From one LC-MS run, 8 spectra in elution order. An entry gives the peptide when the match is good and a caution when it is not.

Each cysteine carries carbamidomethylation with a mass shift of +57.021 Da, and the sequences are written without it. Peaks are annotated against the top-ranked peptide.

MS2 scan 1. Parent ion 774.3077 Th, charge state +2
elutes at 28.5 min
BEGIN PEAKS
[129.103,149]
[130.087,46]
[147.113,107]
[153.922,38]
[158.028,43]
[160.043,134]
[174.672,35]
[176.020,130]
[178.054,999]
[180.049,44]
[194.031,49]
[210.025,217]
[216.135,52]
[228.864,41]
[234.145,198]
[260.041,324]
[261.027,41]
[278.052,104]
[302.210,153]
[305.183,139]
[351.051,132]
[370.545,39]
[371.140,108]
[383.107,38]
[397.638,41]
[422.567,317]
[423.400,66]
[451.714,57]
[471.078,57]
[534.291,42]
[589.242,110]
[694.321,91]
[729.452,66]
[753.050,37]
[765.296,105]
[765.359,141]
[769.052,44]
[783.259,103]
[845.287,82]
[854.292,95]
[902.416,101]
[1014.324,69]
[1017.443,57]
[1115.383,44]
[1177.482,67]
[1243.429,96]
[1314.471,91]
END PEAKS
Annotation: 129.103 y1-H2O; 130.087 y1-NH3; 147.113 y1; 216.135 y2-H2O; 234.145 y2; 305.183 y3; 371.140 b3; 451.714 y8(2+); 534.291 y5; 589.242 y10(2+); 694.321 y6; 765.296 precursor-H2O(2+); 765.359 y7; 783.259 b6; 854.292 b7; 902.416 y8; 1014.324 b8; 1017.443 y9; 1115.383 b9; 1177.482 y10; 1243.429 b10; 1314.471 b11
Potential peptides:
  CN(-nh3)LCDHACTQASK (prob. 0.75)
Precursor neutral mass: 1546.601 Da

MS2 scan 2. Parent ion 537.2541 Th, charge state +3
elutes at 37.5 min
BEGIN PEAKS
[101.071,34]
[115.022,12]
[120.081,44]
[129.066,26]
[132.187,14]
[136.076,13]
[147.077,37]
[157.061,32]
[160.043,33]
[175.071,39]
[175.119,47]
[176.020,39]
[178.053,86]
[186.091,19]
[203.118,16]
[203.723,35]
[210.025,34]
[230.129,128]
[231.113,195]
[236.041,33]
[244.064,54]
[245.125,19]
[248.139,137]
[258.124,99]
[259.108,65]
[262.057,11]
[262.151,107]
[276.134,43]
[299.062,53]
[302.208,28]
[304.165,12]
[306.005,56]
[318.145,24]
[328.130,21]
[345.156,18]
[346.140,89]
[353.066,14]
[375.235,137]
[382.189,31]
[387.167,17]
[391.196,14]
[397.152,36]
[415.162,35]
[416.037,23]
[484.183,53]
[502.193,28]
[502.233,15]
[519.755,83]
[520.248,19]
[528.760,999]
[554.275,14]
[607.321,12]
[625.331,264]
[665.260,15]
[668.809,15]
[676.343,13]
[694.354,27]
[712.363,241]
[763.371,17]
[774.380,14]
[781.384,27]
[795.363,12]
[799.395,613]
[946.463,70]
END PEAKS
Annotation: 101.071 immonium Q; 120.081 immonium F; 136.076 immonium Y; 147.077 internal SS-CO; 157.061 internal SS-H2O; 175.071 internal SS; 175.119 y1; 245.125 y2-NH3; 248.139 internal QF-CO; 262.151 y2; 276.134 internal QF; 304.165 y5-H2O(2+); 375.235 y3; 391.196 y7-H2O(2+); 528.760 y9-H2O(2+); 607.321 y5-H2O; 625.331 y5; 694.354 y6-H2O; 712.363 y6; 781.384 y7-H2O; 799.395 y7; 946.463 y8
Potential peptides:
  MSCRQFSSSYLSR isolated at M+1 (prob. 0.90)
Intensity explained: 64% | Bond coverage: 7 of 12 | Precursor neutral mass: 1608.740 Da (M+1 peak)

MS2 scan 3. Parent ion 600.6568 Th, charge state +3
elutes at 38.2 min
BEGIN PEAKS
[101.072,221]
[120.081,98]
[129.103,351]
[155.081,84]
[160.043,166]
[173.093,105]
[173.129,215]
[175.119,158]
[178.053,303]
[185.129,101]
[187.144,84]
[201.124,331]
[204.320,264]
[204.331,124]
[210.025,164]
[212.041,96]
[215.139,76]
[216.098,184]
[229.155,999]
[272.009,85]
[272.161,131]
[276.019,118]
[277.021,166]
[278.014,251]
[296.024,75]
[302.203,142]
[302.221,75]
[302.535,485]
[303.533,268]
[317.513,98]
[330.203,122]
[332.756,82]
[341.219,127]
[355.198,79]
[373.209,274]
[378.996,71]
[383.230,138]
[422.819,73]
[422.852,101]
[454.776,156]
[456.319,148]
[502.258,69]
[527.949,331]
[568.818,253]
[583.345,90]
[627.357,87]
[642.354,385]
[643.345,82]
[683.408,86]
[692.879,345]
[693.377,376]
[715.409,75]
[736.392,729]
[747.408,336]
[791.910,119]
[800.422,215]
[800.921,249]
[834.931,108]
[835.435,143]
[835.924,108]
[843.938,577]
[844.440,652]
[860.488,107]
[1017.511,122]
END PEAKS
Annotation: 101.072 immonium Q; 120.081 immonium F; 173.129 a2; 175.119 y1; 201.124 b2; 454.776 y8(2+); 568.818 y10(2+); 627.357 y6; 642.354 y11(2+); 692.879 y12(2+); 693.377 y12(2+) isotope; 736.392 y13(2+); 791.910 y14-NH3(2+); 800.422 y14(2+); 800.921 y14(2+) isotope; 834.931 y15-H2O(2+); 835.435 y15-H2O(2+) isotope; 843.938 y15(2+); 844.440 y15(2+) isotope
Potential peptides:
  ISQSTFNNPR(me2)PGQLGR (prob. 0.85)
Precursor error: +2.6 ppm | Intensity explained: 42% | Bond coverage: 9 of 15 | Precursor neutral mass: 1798.949 Da

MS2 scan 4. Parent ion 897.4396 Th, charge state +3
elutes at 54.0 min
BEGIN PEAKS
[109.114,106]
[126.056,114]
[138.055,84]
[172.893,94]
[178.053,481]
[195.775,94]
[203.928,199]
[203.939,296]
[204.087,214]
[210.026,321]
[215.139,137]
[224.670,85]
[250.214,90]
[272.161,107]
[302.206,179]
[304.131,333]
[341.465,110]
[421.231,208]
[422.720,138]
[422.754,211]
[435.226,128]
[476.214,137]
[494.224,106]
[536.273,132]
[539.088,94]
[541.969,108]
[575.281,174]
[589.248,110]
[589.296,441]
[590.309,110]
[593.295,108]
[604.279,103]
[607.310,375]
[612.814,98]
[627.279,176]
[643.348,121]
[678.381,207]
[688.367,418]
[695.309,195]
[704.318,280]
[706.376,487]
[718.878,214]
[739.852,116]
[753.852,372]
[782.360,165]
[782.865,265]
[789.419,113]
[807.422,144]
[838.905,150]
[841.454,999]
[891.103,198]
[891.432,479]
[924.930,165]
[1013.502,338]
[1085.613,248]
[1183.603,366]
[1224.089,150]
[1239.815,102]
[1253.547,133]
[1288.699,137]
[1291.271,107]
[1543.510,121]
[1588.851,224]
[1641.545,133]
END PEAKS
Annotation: 215.139 a2; 272.161 internal LTG; 421.231 y7(2+); 627.279 b11(2+); 695.309 b13-H2O(2+); 704.318 b13(2+); 718.878 y14(2+); 753.852 b14(2+); 782.360 b15(2+); 782.865 b15(2+) isotope; 838.905 b16(2+); 841.454 y7; 891.103 precursor-H2O(3+); 891.432 precursor-NH3(3+); 924.930 b18(2+); 1013.502 y9; 1183.603 y11; 1224.089 y23(2+); 1253.547 b11
Potential peptides:
  ELTGHMRPNGCPGVGLGDPQAIQER isolated at M+1 (prob. 0.90)
Intensity explained: 39% | Bond coverage: 7 of 24 | Precursor neutral mass: 2689.297 Da (M+1 peak)

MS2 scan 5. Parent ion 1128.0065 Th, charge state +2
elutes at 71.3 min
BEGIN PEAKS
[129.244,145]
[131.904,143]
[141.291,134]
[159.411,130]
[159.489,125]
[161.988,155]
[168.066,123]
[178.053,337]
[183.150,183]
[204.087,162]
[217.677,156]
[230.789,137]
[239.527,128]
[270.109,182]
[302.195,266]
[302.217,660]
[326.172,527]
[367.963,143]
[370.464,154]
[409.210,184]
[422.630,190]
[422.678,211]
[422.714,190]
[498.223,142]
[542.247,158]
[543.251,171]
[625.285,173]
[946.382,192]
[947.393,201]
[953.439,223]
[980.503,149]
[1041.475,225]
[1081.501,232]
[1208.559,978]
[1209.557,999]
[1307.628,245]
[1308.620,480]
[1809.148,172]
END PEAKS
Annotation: 946.382 b9; 947.393 b9 isotope; 1308.620 y11
Potential peptides:
  MMEGLDDGPDFLSEEDRGLK isolated at M+1 (prob. 0.40)
Precursor neutral mass: 2253.998 Da (M+1 peak)

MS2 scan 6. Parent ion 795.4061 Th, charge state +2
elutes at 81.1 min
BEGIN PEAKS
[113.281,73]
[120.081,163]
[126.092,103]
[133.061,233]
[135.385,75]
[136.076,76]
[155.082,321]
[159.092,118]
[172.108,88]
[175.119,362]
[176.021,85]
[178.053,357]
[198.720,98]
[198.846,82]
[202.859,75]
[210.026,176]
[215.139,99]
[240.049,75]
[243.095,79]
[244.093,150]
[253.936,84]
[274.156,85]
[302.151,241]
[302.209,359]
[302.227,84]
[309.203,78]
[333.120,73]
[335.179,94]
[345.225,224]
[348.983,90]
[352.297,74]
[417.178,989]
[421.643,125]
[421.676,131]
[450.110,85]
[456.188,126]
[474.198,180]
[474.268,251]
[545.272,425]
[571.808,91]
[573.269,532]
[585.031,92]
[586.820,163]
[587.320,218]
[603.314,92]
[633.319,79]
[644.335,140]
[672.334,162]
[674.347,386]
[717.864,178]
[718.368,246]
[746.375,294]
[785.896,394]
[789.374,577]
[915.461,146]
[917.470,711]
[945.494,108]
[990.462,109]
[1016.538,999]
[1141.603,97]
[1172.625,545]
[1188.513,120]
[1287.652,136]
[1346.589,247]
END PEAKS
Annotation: nothing assigned
Potential peptides: not identified
Precursor neutral mass: 1588.798 Da

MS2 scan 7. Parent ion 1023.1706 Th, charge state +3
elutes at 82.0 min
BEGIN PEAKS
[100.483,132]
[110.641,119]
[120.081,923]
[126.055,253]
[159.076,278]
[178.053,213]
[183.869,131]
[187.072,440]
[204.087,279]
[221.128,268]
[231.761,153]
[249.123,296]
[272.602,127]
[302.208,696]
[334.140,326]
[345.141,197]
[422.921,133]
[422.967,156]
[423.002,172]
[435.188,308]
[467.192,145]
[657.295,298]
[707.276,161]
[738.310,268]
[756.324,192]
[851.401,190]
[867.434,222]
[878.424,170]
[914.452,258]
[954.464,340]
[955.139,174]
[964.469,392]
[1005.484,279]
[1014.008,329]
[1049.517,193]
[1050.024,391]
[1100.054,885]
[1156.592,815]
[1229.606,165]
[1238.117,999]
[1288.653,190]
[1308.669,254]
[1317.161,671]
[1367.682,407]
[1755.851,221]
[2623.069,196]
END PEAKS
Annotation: 120.081 immonium F; 159.076 a2; 187.072 b2; 221.128 internal FT-CO; 249.123 internal FT; 334.140 b3; 345.141 y3-NH3; 435.188 b4; 657.295 y6; 738.310 b7-H2O; 756.324 b7; 851.401 b8-H2O; 867.434 y8; 878.424 y16(2+); 954.464 y9; 964.469 y18(2+); 1005.484 y19-NH3(2+); 1014.008 y19(2+); 1049.517 y20(2+); 1050.024 y20(2+) isotope; 1100.054 y21(2+); 1156.592 y22(2+); 1229.606 y23-NH3(2+); 1238.117 y23(2+); 1288.653 y24(2+); 1317.161 y25(2+); 1367.682 y26(2+); 1755.851 y16
Potential peptides:
  GEFTGTYITAVTATSNEIKESPLHGTQNT (prob. 0.99)
Precursor error: +3.8 ppm | Intensity explained: 74% | Bond coverage: 14 of 28 | Precursor neutral mass: 3066.490 Da

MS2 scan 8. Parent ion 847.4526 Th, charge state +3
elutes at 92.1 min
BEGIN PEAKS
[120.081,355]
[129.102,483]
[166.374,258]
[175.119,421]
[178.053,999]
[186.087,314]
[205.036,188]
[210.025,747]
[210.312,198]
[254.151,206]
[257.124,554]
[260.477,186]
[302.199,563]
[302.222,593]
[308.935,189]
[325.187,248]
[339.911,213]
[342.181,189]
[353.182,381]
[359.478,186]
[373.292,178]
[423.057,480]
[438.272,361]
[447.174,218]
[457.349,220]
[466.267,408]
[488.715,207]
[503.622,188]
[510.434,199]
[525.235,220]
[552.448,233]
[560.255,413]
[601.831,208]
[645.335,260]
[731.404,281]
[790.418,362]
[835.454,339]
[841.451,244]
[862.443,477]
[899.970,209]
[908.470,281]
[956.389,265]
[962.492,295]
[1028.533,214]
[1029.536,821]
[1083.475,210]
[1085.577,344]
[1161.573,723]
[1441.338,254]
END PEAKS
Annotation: 175.119 y1; 186.087 b2; 257.124 b3; 353.182 b4-NH3; 466.267 b5-NH3; 645.335 y11(2+); 731.404 y7; 841.451 precursor-H2O(3+); 862.443 y8; 908.470 y16(2+); 1029.536 y18(2+); 1161.573 y10
Potential peptides:
  QGALLLEQDGIIKPW(ox)MGGEISLR (prob. 0.30)
  QGALLLEQDGIIKPWM(ox)GGEISLR (prob. 0.05)
Precursor neutral mass: 2539.336 Da

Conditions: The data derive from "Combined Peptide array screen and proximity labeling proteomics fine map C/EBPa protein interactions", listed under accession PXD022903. The sample was sourced from Homo sapiens. Sample details: strain: NB4; material: cells; extract: neutravidin pulldown of biotinylated proteins; method: BioID, label-free DDA, Q Exactive HF-X. Enzymatic digestion was performed using trypsin. The spectra were recorded with HCD fragmentation.